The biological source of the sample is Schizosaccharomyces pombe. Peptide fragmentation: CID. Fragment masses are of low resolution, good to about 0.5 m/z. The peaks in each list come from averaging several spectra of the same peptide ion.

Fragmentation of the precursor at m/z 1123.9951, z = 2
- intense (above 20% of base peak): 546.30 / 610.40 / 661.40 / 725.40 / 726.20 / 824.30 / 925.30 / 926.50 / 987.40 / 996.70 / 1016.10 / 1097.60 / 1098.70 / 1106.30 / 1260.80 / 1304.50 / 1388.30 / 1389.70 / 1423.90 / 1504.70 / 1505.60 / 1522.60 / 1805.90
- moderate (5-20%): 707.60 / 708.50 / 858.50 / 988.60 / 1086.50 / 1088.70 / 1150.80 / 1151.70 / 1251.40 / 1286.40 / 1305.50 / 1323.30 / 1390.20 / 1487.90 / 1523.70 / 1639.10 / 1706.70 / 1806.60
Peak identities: 610.40 (y5); 725.40 (y6); 824.30 (y7); 925.30 (y8); 996.70 (y9); 1097.60 (y10); 1260.80 (y11); 1389.70 (y12); 1805.90 (y16); 1088.70 (y19²⁺); 858.50 (b8); 987.40 (b9); 1150.80 (b10); 1423.90 (b13); 1522.60 (b14); 1304.50 (b12-H2O); 1504.70 (b14-H2O); 1706.70 (b16-H2O); 988.60 (b9+i); 1098.70 (y10+i); 1151.70 (b10+i); 1305.50 (b12-H2O+i); 1505.60 (b14-H2O+i); 1523.70 (b14+i)
Likeliest peptide: AQIESSNQEYTATVDSM[Oxidation]NSR, very high
PTMs: oxidation on M17
Backbone bonds with an ion: 10 of 19